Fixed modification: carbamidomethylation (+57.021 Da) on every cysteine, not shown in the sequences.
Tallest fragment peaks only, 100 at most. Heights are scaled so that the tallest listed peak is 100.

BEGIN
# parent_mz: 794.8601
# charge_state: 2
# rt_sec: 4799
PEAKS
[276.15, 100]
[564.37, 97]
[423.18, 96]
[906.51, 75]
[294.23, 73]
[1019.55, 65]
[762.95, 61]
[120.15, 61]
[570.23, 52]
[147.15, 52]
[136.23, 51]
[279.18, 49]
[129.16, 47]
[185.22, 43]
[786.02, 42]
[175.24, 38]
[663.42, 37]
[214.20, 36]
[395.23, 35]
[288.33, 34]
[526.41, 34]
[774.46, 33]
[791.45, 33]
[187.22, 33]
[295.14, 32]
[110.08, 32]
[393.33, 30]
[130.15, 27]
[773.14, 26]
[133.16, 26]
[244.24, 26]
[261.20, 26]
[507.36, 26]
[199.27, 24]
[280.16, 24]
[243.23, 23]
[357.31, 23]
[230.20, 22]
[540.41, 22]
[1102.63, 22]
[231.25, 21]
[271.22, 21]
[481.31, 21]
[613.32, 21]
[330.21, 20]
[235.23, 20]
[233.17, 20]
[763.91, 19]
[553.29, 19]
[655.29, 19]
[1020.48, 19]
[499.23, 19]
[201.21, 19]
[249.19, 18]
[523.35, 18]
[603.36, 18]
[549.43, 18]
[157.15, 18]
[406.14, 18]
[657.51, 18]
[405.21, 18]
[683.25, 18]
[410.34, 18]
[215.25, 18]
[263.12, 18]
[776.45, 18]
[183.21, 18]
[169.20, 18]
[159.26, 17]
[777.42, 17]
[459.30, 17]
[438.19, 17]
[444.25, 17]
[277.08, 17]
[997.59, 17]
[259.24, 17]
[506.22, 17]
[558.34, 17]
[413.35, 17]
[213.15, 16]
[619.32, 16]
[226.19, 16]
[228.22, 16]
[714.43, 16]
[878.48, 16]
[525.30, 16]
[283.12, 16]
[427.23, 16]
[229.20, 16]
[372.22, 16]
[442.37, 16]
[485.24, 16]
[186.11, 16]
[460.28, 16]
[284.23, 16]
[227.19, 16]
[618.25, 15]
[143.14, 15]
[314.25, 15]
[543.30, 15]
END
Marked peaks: {"y1": 147.15, "y2": 294.23, "y3": 393.33, "y4": 507.36, "y5": 564.37, "y6": 663.42, "y7": 791.45, "y8": 906.51, "y9": 1019.55, "y11^2": 657.51, "b2": 276.15, "b3": 423.18, "b4": 570.23, "b5": 683.25, "y1-H2O": 129.16, "b3-H2O": 405.21, "a1": 133.16, "a3": 395.23, "a5": 655.29, "precursor-H2O^2": 786.02, "imm. F": 120.15, "y9 M+1": 1020.48}
Rank 1: CDFM[+15.9949]LDQVGNVFK
Confidence: 99%

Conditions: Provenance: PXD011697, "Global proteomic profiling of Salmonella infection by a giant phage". Experimental condition: organism: Salmonella enterica serovar Typhimurium; material: cells; medium: M9CA medium with glucose. The enzyme used for digestion was trypsin. Note that the instrument was Orbitrap Fusion Lumos. The fragment scans are low resolution (about ±0.5 m/z).